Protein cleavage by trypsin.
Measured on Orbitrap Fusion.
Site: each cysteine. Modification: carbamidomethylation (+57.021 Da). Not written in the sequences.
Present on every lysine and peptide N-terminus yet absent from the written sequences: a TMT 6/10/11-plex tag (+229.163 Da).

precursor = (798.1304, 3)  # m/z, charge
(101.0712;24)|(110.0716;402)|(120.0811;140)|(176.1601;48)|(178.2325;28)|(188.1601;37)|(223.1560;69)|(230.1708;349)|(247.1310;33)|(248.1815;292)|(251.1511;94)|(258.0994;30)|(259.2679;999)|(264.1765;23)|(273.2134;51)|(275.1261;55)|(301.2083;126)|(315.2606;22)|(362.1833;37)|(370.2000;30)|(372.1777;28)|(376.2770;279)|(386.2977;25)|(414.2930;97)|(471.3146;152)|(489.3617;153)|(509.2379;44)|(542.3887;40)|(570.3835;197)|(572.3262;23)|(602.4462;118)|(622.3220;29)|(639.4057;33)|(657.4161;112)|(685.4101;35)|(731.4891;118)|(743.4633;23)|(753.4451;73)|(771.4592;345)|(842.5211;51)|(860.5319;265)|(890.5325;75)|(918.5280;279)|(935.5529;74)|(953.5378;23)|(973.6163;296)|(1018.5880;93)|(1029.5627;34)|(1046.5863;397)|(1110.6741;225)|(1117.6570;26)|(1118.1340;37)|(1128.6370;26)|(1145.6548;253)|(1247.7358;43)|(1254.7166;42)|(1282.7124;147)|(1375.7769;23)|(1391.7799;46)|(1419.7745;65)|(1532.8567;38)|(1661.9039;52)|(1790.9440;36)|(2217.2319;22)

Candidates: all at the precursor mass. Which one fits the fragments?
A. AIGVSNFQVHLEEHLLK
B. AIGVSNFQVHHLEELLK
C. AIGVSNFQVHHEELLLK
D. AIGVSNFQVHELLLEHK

AIGVSNFQVHHLEELLK, labeled B. Counting the matched b and y ions gives 16 for A, 22 for B, 18 for C and 13 for D.

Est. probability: 0.99
Assignments:
m/z 101.0712: immonium Q
m/z 110.0716: immonium H
m/z 120.0811: immonium F
m/z 223.1560: internal HL-CO
m/z 230.1708: intact tag
m/z 247.1310: internal HH-CO
m/z 251.1511: internal HL
m/z 273.2134: a1
m/z 275.1261: internal HH
m/z 301.2083: b1
m/z 372.1777: internal LEE
m/z 376.2770: y1
m/z 386.2977: a2
m/z 414.2930: b2
m/z 471.3146: b3
m/z 489.3617: y2
m/z 509.2379: internal HLEE
m/z 542.3887: a4
m/z 570.3835: b4
m/z 602.4462: y3
m/z 639.4057: b5-H2O
m/z 657.4161: b5
m/z 731.4891: y4
m/z 743.4633: a6
m/z 753.4451: b6-H2O
m/z 771.4592: b6
m/z 842.5211: y5-H2O
m/z 860.5319: y5
m/z 890.5325: a7
m/z 918.5280: b7
m/z 973.6163: y6
m/z 1018.5880: a8
m/z 1029.5627: b8-NH3
m/z 1046.5863: b8
m/z 1110.6741: y7
m/z 1117.6570: a9
m/z 1128.6370: b9-NH3
m/z 1145.6548: b9
m/z 1247.7358: y8
m/z 1254.7166: a10
m/z 1282.7124: b10
m/z 1391.7799: a11
m/z 1419.7745: b11
m/z 1532.8567: b12
m/z 1661.9039: b13
m/z 1790.9440: b14